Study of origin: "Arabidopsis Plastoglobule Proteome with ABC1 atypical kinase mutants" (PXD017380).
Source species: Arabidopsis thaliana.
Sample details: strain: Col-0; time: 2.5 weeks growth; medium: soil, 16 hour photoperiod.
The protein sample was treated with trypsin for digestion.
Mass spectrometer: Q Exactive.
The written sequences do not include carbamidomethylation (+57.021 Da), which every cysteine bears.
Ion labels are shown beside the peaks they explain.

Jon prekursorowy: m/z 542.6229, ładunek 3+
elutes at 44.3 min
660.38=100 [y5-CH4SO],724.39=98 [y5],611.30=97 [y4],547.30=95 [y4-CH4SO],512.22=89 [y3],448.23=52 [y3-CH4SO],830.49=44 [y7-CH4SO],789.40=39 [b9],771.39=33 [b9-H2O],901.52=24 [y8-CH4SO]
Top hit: SAGQLGFAGILVW(+3.99)M(+15.99)R, about even, 40%
Observed mass: 1624.847 Da